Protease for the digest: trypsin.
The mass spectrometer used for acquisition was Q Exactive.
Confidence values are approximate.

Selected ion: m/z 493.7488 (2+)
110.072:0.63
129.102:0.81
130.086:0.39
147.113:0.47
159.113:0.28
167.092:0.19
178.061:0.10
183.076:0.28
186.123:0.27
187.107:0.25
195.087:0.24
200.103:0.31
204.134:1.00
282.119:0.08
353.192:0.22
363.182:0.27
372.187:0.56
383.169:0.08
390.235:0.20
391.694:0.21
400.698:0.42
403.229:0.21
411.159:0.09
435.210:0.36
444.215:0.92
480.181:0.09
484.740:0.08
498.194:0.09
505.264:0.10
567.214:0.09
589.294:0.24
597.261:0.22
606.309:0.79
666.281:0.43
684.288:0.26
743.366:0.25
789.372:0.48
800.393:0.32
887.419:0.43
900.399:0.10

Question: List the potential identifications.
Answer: {"VSGHTDSVGK": "99%"}

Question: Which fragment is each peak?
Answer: 110.07: imm. H, 129.10: y1-H2O, 130.09: y1-NH3, 147.11: y1, 159.11: a2, 167.09: int. GH-CO, 186.12: y2-H2O, 187.11: b2, 195.09: int. GH, 204.13: y2, 282.12: int. SGH, 372.19: y7++, 383.17: int. SGHT, 390.24: y4, 391.69: y8-H2O++, 400.70: y8++, 411.16: int. GHTD, 435.21: y9-H2O++, 444.22: y9++, 484.74: precursor-H2O++, 505.26: y5, 597.26: b6, 606.31: y6, 666.28: b7-H2O, 684.29: b7, 743.37: y7, 800.39: y8, 887.42: y9

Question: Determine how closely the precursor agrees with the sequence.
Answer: The error is +0.2 ppm, given a calculated m/z of 493.7487.

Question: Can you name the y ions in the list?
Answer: y1, y2, y4, y5, y6, y7, y8 and y9.